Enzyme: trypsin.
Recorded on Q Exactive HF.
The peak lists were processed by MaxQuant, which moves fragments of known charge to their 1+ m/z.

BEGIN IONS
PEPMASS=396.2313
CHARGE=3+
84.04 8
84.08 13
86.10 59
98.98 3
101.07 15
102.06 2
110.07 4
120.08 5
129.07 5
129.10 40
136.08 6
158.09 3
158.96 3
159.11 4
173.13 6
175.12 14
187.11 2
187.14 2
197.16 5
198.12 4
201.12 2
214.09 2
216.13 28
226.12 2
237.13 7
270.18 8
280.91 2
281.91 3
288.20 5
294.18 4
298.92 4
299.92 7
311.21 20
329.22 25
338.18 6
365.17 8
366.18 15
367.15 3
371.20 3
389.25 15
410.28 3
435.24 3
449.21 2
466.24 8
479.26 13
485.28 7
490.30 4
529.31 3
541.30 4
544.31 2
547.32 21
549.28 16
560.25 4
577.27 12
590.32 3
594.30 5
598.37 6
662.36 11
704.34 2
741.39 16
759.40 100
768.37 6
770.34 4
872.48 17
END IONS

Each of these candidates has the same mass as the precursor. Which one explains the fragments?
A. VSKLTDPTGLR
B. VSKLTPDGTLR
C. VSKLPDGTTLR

C, VSKLPDGTTLR.

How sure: confident
Marked peaks: {"imm(K-NH3)": 84.08, "imm(L/I)": 86.10, "y1-NH3": 158.09, "a2": 159.11, "y1": 175.12, "b2": 187.11, "internal SK-H2O": 198.12, "internal SK": 216.13, "y2": 288.20, "internal SKL-H2O": 311.21, "internal SKL": 329.22, "y7-H2O++": 371.20, "y3": 389.25, "b4-H2O": 410.28, "y4": 490.30, "y5-H2O": 529.31, "y10++": 544.31, "y5": 547.32, "y7-H2O": 741.39, "y7": 759.40, "y8": 872.48}